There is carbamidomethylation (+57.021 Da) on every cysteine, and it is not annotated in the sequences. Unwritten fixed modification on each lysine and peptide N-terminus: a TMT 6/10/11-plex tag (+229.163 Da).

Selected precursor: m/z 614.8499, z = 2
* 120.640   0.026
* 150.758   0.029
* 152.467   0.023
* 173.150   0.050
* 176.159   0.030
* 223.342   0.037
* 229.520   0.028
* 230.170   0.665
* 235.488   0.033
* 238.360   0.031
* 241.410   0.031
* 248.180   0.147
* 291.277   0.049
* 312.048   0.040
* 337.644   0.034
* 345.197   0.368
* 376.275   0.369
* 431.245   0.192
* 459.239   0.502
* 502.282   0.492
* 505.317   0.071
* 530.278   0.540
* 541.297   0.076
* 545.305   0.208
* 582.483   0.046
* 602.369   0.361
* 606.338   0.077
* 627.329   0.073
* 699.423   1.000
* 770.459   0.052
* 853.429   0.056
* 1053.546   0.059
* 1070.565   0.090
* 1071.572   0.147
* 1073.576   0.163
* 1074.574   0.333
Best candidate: DNAPPEK
Chance of being right: 99%
Mods: only the fixed ones
Calculated mass: 1227.6865 Da
Precursor error: -1.0 ppm
Backbone bonds with an ion: 6 of 6
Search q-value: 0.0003
Residues whose order the peaks leave open: none
Annotation: {"376.275": "y(1)", "505.317": "y(2)", "602.369": "y(3)", "699.423": "y(4)", "770.459": "y(5)", "345.197": "b(1)", "459.239": "b(2)", "530.278": "b(3)", "627.329": "b(4)", "853.429": "b(6)", "431.245": "a(2)", "502.282": "a(3)", "606.338": "precursor-NH3++", "230.170": "tag ion"}

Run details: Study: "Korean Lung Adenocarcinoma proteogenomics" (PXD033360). The biological material was derived from Homo sapiens. The sample: material: lung tissue; clinical group: never-smoker lung adenocarcinoma without EGFR or ALK alteration; extract: tryptic peptides, high-pH reversed-phase fraction, global proteome; fraction: 12. Digestion of the proteins employed trypsin. MS/MS on Q Exactive, fragmentation by HCD.